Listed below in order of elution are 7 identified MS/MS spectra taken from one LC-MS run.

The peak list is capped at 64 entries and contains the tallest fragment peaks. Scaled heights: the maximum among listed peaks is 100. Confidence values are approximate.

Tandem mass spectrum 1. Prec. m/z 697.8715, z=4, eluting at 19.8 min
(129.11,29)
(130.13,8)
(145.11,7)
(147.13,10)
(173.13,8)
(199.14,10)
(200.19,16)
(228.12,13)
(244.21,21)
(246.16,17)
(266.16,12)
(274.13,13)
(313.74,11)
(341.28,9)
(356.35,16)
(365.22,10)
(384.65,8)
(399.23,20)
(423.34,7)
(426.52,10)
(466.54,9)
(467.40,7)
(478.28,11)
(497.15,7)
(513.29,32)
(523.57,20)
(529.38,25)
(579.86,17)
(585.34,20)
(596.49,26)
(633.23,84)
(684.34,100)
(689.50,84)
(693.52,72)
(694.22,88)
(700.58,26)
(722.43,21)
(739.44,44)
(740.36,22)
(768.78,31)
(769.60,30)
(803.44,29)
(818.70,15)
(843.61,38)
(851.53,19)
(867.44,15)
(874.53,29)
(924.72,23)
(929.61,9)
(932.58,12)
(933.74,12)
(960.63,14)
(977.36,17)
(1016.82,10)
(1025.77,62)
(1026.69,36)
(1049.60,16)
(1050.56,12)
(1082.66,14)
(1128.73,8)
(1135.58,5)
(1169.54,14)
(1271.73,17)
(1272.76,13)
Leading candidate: FNHNLLPSETVHKPELSSKTPTSPK
Confidence: confident
Precursor mass error: +0.5 ppm | Explained intensity: 48% | From protein: Tight junction protein 1 (Tjp1, P39447) | Position in protein: 1545-1569 | Species: Mus musculus | Stretches of unproven order: F1-H3, P14-E15, S18-T20, P21-S23
Peak annotations: 129.11 y1-H2O, 147.13 y1, 200.19 b3 2+, 244.21 y2, 313.74 b5 2+, 399.23 b3, 423.34 y8 2+, 513.29 b4, 523.57 y10 2+, 529.38 y5, 579.86 y16 3+, 684.34 y19 3+, 693.52 precursor-H2O 4+, 700.58 y13 2+, 722.43 b6-NH3, 739.44 b6, 740.36 b6 iso1, 768.78 y14 2+, 818.70 y15 2+, 924.72 y17-H2O 2+, 932.58 y9, 933.74 y17 2+, 977.36 y18 2+, 1025.77 y19 2+, 1135.58 b10-H2O, 1271.73 y12, 1272.76 y12 iso1

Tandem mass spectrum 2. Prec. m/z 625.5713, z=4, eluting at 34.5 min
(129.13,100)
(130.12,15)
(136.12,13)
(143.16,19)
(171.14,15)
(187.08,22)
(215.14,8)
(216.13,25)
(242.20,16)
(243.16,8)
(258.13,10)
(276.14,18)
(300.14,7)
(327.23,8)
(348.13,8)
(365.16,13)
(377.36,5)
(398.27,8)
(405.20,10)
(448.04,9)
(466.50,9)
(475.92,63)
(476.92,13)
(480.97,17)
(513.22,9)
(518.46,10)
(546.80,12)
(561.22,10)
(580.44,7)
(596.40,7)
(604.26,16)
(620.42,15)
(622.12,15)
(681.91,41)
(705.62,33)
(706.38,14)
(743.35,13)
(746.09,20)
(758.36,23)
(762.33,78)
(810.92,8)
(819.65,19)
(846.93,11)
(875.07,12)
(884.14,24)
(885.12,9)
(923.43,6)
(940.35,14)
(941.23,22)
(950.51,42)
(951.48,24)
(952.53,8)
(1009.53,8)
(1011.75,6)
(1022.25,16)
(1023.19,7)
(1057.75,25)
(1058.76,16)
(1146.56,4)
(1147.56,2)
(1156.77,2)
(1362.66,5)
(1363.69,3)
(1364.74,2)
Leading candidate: SKGIAYIEFKSEADAEKNLEEK
Confidence: confident
Precursor mass error: +0.8 ppm | Explained intensity: 58% | From protein: Nucleolin (Ncl, P09405) | Position in protein: 430-451 | Species: Mus musculus | Stretches of unproven order: S1-K2, G3-I4, S11-E12, A15-N18, E21-K22
Peak annotations: 129.13 y1-H2O, 136.12 imm Y, 216.13 b2, 258.13 y2-H2O, 276.14 y2, 405.20 y3, 475.92 b13 3+, 480.97 y8 2+, 518.46 y4, 546.80 y14 3+, 620.42 b6, 681.91 y12 2+ or y17 3+, 705.62 y18 3+, 743.35 y6-NH3 or y19 3+, 746.09 y13 2+, 762.33 y20 3+, 819.65 y14 2+, 875.07 y15-H2O 2+, 884.14 y15 2+, 940.35 y16 2+, 1009.53 b9, 1022.25 y17 2+, 1057.75 y18 2+, 1146.56 y10, 1147.56 y10 iso1, 1362.66 y12, 1363.69 y12 iso1

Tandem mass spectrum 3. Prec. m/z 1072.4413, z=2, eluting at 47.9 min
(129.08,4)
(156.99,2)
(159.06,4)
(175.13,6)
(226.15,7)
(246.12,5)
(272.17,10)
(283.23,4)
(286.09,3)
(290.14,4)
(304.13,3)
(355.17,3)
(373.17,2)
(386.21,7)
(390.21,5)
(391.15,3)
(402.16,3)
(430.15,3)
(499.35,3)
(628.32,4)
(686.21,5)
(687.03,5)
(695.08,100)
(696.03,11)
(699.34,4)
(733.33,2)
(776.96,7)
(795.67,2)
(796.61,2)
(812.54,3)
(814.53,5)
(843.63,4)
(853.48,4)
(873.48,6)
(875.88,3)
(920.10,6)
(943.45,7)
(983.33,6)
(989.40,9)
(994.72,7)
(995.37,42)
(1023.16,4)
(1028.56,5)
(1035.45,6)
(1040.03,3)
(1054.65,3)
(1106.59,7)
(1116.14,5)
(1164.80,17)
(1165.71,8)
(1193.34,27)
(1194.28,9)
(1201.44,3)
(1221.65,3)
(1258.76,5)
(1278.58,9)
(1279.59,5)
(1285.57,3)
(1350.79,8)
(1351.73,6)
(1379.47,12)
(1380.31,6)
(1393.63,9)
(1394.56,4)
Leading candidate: SSESSCGLDGDYEDAELNPR
Confidence: confident
Precursor mass error: +1.5 ppm | Explained intensity: 19% | From protein: Breakpoint cluster region protein (Bcr, Q6PAJ1) | Position in protein: 236-255 | Species: Mus musculus | Stretches of unproven order: S1-E3, S5-L8, P19-R20
Peak annotations: 272.17 y2, 286.09 b3-H2O, 304.13 b3, 373.17 b4-H2O, 386.21 y3, 391.15 b4, 499.35 y4, 628.32 y5, 699.34 y6, 733.33 b8-H2O, 814.53 y7, 943.45 y8, 1106.59 y9, 1201.44 b12, 1221.65 y10, 1278.58 y11, 1279.59 y11 iso1, 1393.63 y12, 1394.56 y12 iso1

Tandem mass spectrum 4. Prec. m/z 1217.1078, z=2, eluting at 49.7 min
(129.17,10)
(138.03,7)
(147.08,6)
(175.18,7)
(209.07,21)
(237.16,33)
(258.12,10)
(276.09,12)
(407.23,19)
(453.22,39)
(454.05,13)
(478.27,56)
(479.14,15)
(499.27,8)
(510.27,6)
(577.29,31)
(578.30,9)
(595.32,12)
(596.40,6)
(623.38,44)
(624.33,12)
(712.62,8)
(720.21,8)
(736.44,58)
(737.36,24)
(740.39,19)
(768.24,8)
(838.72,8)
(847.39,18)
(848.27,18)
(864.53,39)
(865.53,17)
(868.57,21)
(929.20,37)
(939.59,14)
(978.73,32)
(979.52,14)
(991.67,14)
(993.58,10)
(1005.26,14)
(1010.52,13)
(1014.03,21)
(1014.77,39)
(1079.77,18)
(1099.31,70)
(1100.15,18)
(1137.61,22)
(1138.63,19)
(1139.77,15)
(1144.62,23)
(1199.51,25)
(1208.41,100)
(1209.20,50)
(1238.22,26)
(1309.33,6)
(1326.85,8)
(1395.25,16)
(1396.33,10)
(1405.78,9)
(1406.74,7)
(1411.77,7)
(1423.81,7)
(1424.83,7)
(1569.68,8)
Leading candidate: HVTDGLLKGTDASQAAQYVAMEK
Confidence: confident
Precursor mass error: +0.2 ppm | Explained intensity: 74% | Stretches of unproven order: H1-V2, T3-D4, G9-T10, A12-S13
Peak annotations: 129.17 y1-H2O, 147.08 y1, 209.07 a2, 237.16 b2, 258.12 y2-H2O, 276.09 y2, 407.23 y3, 453.22 b4, 454.05 b4 iso1, 478.27 y4, 479.14 y4 iso1, 510.27 b5, 577.29 y5, 578.30 y5 iso1, 595.32 a6, 623.38 b6, 624.33 b6 iso1, 712.62 b14 2+, 736.44 b7, 737.36 b7 iso1, 740.39 y6, 847.39 b8-NH3 or b17 2+, 864.53 b8, 865.53 b8 iso1, 868.57 y7, 929.20 b18 2+, 939.59 y8, 978.73 b19 2+, 993.58 y9-NH3, 1010.52 y9, 1014.03 b20 2+, 1079.77 b21 2+, 1099.31 y21 2+, 1137.61 b11, 1138.63 y10, 1139.77 y10 iso1, 1208.41 precursor-H2O 2+, 1405.78 b14-H2O, 1411.77 y13, 1423.81 b14, 1424.83 b14 iso1, 1569.68 y15

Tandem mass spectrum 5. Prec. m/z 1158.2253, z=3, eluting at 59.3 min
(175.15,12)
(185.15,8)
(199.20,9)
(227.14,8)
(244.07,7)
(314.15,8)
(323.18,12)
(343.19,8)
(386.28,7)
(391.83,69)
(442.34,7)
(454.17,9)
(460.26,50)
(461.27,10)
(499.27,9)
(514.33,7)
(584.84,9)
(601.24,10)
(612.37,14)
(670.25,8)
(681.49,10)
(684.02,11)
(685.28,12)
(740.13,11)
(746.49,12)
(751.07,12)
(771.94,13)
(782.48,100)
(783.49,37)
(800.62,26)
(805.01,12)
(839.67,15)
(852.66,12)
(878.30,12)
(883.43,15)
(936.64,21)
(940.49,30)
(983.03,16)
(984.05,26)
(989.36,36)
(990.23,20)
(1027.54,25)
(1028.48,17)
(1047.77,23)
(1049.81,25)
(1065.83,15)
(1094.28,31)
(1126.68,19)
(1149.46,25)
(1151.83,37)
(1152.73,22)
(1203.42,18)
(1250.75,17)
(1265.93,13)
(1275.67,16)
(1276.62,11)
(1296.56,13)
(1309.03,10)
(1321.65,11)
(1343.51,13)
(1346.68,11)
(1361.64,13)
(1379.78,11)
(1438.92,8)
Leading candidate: ILSAESSSSTETSVVSSSSVSNATFSGTPPQPTSR
Confidence: probable
Precursor mass error: +1.5 ppm | Explained intensity: 45% | From protein: Telomere-associated protein RIF1 (Rif1, Q6PR54) | Position in protein: 1178-1212 | Species: Mus musculus | Stretches of unproven order: A4-E5, S7-V14, V15-N22, T24-F25, P30-Q31, P32-S34
Peak annotations: 175.15 y1, 199.20 a2, 227.14 b2, 244.07 y2-H2O, 314.15 b3, 343.19 y6 2+, 391.83 y7 2+, 460.26 y4, 461.27 y4 iso1, 514.33 b5, 601.24 b6, 685.28 y6, 782.48 y7, 783.49 y7 iso1, 883.43 y8, 940.49 y9, 1027.54 y10, 1028.48 y10 iso1, 1047.77 y21 2+, 1275.67 y12, 1276.62 y12 iso1, 1346.68 y13, 1361.64 b14-H2O, 1379.78 b14

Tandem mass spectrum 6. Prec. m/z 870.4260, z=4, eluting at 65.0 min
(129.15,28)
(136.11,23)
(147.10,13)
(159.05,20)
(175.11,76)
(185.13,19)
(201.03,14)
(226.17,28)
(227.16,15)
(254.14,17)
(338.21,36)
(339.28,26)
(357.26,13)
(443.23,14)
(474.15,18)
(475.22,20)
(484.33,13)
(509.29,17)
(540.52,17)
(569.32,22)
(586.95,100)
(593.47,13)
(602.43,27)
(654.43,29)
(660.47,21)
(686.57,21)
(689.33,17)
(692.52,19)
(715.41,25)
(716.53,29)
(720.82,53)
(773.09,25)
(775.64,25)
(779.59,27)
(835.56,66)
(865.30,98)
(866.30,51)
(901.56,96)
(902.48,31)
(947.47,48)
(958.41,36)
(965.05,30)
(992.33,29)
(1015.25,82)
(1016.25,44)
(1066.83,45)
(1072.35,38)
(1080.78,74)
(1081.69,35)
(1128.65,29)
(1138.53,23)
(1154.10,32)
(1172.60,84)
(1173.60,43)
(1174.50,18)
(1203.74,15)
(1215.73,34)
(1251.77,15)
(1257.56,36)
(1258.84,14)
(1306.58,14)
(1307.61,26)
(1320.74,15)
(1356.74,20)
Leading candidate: RQQEFEQKEEVLQELNMFPQLDDEATRK
Confidence: probable
Precursor mass error: -2.5 ppm | Explained intensity: 43% | From protein: Guanine nucleotide-binding protein-like 3-like protein (Gnl3l, Q6PGG6) | Position in protein: 88-115 | Species: Mus musculus | Stretches of unproven order: R1-F5, E6-E9, E10-L12, Q13-E14, P19-Q20, L21-E24, A25-R27
Peak annotations: 129.15 a1 or y1-H2O, 147.10 y1, 474.15 y8 2+ or b7 2+, 475.22 y4, 586.95 y10 2+, 602.43 b9 2+, 660.47 y11 2+, 689.33 b5, 716.53 b11 2+ or y18 3+, 720.82 b17 3+, 773.09 b12 2+, 901.56 b14 2+, 947.47 y8, 958.41 b15 2+, 1015.25 b16 2+, 1080.78 b17 2+, 1138.53 y19 2+, 1154.10 b18 2+, 1172.60 y10, 1173.60 y10 iso1, 1257.56 b20-H2O 2+

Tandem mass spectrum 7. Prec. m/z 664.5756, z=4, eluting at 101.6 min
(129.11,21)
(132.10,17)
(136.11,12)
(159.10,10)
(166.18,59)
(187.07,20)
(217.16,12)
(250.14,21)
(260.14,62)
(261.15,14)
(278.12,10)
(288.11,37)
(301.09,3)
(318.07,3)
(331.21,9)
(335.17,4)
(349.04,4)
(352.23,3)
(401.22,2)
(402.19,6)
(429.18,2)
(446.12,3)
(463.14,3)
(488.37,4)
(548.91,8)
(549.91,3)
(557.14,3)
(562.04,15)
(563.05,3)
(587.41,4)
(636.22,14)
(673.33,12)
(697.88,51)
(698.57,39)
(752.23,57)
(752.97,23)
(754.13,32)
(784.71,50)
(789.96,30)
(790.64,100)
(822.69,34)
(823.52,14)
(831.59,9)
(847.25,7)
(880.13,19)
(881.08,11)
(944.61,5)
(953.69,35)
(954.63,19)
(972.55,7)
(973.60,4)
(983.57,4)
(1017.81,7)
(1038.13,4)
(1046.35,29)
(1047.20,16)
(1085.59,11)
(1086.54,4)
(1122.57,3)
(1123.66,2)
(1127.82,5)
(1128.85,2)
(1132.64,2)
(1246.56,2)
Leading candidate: TWNYGQFDHGVLDACLYILDRR
Confidence: confident
Precursor mass error: +1.2 ppm | Explained intensity: 50% | From protein: Protein-glutamine gamma-glutamyltransferase K (Tgm1, Q9JLF6) | Position in protein: 286-307 | Species: Mus musculus | Stretches of unproven order: T1-W2, G10-D13, A14-L19
Peak annotations: 136.11 imm Y, 159.10 imm W, 166.18 y2 2+, 260.14 a2, 288.11 b2, 331.21 y2, 402.19 b3, 429.18 y3-NH3, 446.12 y3, 548.91 y14 3+, 562.04 y9 2+, 636.22 y16 3+, 697.88 y18 3+, 752.23 y19 3+, 754.13 y13 2+, 822.69 y14 2+, 880.13 y15 2+, 944.61 y16-H2O 2+, 953.69 y16 2+, 983.57 b17-H2O 2+, 1017.81 y17 2+, 1046.35 y18 2+, 1122.57 y9, 1123.66 y9 iso1, 1127.82 y19 2+

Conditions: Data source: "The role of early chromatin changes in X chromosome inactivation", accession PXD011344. Organism: Mus musculus. The study examines the order of chromatin and transcription changes during X chromosome loss of activity, induced by doxycycline-driven Xist expression in female mouse embryonic stem cells. To find HDAC3 interaction partners, anti-FLAG immunoprecipitations from endogenously 3xFLAG-tagged HDAC3 cells were compared with untagged parental cells by label-free mass spectrometry, in five replicates each. The sample: strain: TX1072 female embryonic stem cell line or derived clone; material: embryonic stem cell nuclear extract; extract: anti-FLAG immunoprecipitation, on-bead digest. Peptides were produced with trypsin as the protease. The fragmentation method was HCD, and the measurements were made on Orbitrap Fusion. MS2 resolution: low (0.5 m/z tolerance).